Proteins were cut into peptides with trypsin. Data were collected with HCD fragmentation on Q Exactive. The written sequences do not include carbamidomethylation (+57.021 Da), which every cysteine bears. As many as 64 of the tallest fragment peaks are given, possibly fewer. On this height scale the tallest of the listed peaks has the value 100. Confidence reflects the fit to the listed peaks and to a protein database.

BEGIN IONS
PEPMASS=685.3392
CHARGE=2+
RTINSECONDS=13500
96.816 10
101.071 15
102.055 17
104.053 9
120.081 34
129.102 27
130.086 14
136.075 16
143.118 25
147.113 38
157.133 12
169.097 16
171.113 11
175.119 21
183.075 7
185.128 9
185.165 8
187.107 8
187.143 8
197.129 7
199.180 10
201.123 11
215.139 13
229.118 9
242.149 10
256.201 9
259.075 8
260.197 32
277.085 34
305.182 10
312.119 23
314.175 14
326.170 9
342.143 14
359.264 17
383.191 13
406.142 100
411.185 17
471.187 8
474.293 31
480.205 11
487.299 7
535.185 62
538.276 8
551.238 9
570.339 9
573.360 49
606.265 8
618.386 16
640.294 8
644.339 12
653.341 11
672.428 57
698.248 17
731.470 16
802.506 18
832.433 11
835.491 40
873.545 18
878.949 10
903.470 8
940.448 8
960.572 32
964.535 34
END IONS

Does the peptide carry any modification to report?
Modified: yes (cyclisation to pyroglutamate on the N-terminus and oxidation on M3).

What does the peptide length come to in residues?
11 amino acid residues.

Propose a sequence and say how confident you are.
[Gln->pyro-Glu]-QFM[Oxidation]EYVVDVLK [0.99]

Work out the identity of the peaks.
101.071: Q immonium
102.055: E immonium
104.053: M immonium
120.081: F immonium
129.102: y1-H2O
130.086: y1-NH3
136.075: Y immonium
147.113: y1
259.075: int. M[Oxidation]E-H2O
260.197: y2
277.085: int. M[Oxidation]E
342.143: b3-CH4SO
359.264: y3
406.142: b3
471.187: b4-CH4SO
474.293: y4
535.185: b4
573.360: y5
653.341: prec-CH4SO(2+)
672.428: y6
698.248: b5
835.491: y7
964.535: y8